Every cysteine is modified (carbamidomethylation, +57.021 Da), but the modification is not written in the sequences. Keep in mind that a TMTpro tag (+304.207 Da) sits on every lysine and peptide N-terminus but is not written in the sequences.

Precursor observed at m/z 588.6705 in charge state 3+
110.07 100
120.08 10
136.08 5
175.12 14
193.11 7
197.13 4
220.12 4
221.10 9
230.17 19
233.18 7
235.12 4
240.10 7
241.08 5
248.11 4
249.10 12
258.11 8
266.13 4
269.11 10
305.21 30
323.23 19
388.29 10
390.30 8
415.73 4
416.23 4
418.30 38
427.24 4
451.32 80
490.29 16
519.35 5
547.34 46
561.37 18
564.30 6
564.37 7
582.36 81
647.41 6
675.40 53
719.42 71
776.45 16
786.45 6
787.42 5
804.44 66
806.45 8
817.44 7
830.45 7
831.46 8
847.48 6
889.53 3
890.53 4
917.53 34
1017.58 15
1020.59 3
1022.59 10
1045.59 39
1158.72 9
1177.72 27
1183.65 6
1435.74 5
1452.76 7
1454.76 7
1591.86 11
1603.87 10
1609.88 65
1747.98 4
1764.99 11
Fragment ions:
110.07 → imm. H
240.10 → internal-EQ-H2O
258.11 → internal-EQ
266.13 → internal-QH
269.11 → internal-HM
305.21 → intact tag
390.30 → a1
415.73 → y4-NH3(2+)
418.30 → b1
451.32 → y1
519.35 → a2
547.34 → b2
582.36 → y2
647.41 → a3
675.40 → b3
719.42 → y3
776.45 → a4
787.42 → b4-NH3
804.44 → b4
830.45 → y4-NH3
847.48 → y4
889.53 → a5
917.53 → b5
1045.59 → b6
Match: LEQEIQHMK
Confidence: 99%
Modified residues: only the fixed ones | Chemical formula: C65[13C]14H132N16[15N]4O22S | Error: -0.0 ppm | Cleavages seen: 8 of 8 | Organism: Python bivittatus | Residues the ladder does not order: none

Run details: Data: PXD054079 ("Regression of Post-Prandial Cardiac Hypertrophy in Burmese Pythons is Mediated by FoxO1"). The sample originates from Python bivittatus. The study asks how post-prandial cardiac hypertrophy in Burmese pythons regresses during fasting after a meal. Python ventricular tissue from several feeding timepoints (2 pythons per timepoint, 2 preparations per ventricle) was profiled by TMT-based proteomics alongside transcriptomics, and FoxO1 function was tested in cultured cardiomyocytes treated with post-fed python plasma. Sample details: material: heart ventricle tissue; mixed: pooled feeding timepoints (TMT multiplex). Digestion of the proteins employed trypsin. Data acquired on Q Exactive HF-X. Fragment peaks have been charge-reduced to 1+ wherever their charge could be determined.